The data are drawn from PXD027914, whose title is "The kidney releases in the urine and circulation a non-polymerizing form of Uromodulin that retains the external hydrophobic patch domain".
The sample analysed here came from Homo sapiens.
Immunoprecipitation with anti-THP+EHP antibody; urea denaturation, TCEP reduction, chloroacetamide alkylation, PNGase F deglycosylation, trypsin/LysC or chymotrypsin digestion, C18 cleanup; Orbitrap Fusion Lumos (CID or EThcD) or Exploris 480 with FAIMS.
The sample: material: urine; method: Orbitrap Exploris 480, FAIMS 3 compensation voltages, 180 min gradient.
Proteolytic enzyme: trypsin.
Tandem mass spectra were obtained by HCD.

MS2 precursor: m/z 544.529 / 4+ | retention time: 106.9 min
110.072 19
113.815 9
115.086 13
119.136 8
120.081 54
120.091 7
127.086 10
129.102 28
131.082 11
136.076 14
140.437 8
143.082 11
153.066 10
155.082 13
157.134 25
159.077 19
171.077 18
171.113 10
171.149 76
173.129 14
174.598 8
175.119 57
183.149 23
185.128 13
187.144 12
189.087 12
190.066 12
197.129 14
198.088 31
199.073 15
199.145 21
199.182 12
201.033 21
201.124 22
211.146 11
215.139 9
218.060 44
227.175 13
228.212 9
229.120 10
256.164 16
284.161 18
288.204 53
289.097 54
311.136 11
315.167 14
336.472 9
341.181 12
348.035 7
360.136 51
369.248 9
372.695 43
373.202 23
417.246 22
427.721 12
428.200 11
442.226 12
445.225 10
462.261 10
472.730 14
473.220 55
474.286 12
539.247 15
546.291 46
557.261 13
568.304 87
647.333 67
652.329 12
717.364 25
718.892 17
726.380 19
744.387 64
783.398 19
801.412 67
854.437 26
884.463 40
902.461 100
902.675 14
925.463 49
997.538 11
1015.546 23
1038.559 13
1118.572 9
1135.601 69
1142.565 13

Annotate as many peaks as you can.
175.12: y1
288.20: y2
417.25: y3
546.29: y4
647.33: y5
744.39: y6
372.70: y6^2
801.41: y7
902.46: y8
1015.55: y9
218.06: b2
289.10: b3
360.14: b4
473.22: b5
315.17: y5-H2O^2
726.38: y6-H2O
783.40: y7-H2O
997.54: y9-H2O
1142.57: b12-H2O
190.07: a2
445.23: a5
115.09: int(AA-CO)
127.09: int(GP-CO)
131.08: int(TG-CO)
143.08: int(AA)
155.08: int(GP)
157.13: int(AI-CO)
159.08: int(TG)
171.08: int(TS-H2O)
173.13: int(SL-CO)
185.13: int(AI)
187.14: int(IT-CO)
189.09: int(TS)
197.13: int(IT-H2O)
199.18: int(IL-CO)
201.12: int(SL)
215.14: int(IT)
227.18: int(IL)
229.12: int(LD)
256.16: int(AAI)
369.25: int(AAIL)

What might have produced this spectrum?
1. GC(cam)AAILDTGTSLITGPTEEIR (0.99)

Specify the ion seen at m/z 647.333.
The identity of the m/z 647.333 peak is y5: the last 5 residues (TEEIR), charge 1+.

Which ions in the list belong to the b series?
b2, b3, b4 and b5.